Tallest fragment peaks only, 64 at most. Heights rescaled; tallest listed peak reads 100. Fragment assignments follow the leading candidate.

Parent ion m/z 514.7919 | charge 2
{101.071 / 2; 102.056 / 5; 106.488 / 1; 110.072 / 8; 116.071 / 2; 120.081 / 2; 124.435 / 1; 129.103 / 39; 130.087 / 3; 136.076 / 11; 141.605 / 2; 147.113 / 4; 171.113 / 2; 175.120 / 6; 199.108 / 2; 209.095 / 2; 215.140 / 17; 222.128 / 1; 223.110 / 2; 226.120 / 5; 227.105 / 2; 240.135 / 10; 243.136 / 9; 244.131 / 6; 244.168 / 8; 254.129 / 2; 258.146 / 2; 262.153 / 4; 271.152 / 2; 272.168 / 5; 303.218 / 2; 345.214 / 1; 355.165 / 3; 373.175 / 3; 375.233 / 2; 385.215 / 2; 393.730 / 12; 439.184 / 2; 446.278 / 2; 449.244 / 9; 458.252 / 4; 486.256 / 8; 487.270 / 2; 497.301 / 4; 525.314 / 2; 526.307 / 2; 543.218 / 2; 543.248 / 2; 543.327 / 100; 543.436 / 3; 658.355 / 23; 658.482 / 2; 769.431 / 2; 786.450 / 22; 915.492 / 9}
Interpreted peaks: 175.120 -> y1, 262.153 -> y2, 375.233 -> y3, 446.278 -> y4, 543.327 -> y5, 272.168 -> y5 2+, 658.355 -> y6, 786.450 -> y7, 393.730 -> y7 2+, 915.492 -> y8, 458.252 -> y8 2+, 243.136 -> b2, 486.256 -> b4, 525.314 -> y5-H2O, 526.307 -> y5-NH3, 769.431 -> y7-NH3, 385.215 -> y7-NH3 2+, 449.244 -> y8-H2O 2+, 215.140 -> a2, 240.135 -> int(EK-H2O), 244.131 -> int(KD), 258.146 -> int(EK), 355.165 -> int(EKD-H2O), 373.175 -> int(EKD), 102.056 -> imm. E
Best candidate: IEKDPALSR (high, 99%)
Modified residues: none | Chemical formula: C44H77N13O15 | Theoretical neutral mass: 1027.5662 Da | Intensity explained: 69% | Bond coverage: 8 of 8 | Residues whose order the peaks leave open: none

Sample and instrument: Source species: Saccharomyces cerevisiae. Sample conditions: material: mitochondria; genotype: fmp40 deletion; method: Orbitrap Exploris 480, DDA positive mode. Cleaved with trypsin. Which fragmentation method? HCD.